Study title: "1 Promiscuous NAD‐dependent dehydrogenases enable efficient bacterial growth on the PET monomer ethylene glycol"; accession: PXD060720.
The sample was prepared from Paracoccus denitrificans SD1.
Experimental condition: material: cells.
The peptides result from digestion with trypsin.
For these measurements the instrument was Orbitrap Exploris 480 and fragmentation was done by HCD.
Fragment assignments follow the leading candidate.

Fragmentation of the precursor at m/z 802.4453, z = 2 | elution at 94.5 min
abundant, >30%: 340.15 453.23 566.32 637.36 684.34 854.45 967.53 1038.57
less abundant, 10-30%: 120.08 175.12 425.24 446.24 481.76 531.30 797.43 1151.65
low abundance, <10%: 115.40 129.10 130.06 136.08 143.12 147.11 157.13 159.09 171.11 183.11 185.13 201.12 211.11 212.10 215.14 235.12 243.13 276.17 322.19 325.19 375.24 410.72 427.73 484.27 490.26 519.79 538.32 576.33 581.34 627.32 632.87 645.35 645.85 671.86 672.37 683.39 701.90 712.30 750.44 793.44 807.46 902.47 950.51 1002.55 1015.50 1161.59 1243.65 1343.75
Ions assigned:
m/z 175.12: y1
m/z 276.17: y2
m/z 375.24: y3
m/z 490.26: y4
m/z 627.32: y5
m/z 684.34: y6
m/z 797.43: y7
m/z 854.45: y8
m/z 427.73: y8^2
m/z 967.53: y9
m/z 484.27: y9^2
m/z 1038.57: y10
m/z 519.79: y10^2
m/z 1151.65: y11
m/z 576.33: y11^2
m/z 632.87: y12^2
m/z 211.11: b2
m/z 340.15: b3
m/z 453.23: b4
m/z 566.32: b5
m/z 637.36: b6
m/z 750.44: b7
m/z 807.46: b8
m/z 950.51: y9-17
m/z 183.11: a2
m/z 425.24: a4
m/z 538.32: a5
m/z 793.44: precursor-18^2
m/z 143.12: IG-28 internal
m/z 157.13: LA-28 internal
m/z 171.11: IG internal
m/z 185.13: LA internal
m/z 201.12: VT internal
m/z 215.14: EL-28 internal
m/z 243.13: EL internal
Best hit: [Gln->pyro-Glu]-QVELLAIGIGHDVTR (99%)
Monoisotopic mass: 1602.8730 Da; Bond coverage: 13 of 14; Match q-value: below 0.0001; Protein match: Cobaltochelatase subunit CobT (Pden_2191, A1B439); Position in protein: 563-577; Measured neutral mass: 1602.876 Da